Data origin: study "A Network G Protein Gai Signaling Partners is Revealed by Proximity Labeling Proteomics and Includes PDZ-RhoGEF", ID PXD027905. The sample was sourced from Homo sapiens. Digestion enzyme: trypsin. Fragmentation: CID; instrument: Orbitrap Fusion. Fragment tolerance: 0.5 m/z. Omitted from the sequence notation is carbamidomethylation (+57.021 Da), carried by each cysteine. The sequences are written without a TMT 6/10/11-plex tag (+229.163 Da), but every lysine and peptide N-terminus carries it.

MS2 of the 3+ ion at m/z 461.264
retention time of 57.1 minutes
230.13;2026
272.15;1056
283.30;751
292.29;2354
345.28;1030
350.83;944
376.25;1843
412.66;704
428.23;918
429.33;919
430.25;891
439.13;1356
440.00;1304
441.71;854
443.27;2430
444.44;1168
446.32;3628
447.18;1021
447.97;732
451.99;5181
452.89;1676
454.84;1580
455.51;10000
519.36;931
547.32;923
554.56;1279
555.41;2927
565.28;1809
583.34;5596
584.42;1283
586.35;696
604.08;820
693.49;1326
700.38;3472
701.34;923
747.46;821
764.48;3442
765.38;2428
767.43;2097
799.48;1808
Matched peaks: y5-18^2 283.30, y5^2 292.29, y3 345.28, y4 446.32, y4 isotope 447.18, precursor-18^3 455.51, b7^2 519.36, y5 583.34, y5 isotope 584.42, b3 586.35, b4 700.38, b4 isotope 701.34, b5 799.48
Possible identities:
1. ELNNVHTAVR (0.99)
Mods: only the fixed ones
Intensity explained: 44%
Bond coverage: 5 of 9
Protein's organism: Homo sapiens
Observed mass: 1380.770 Da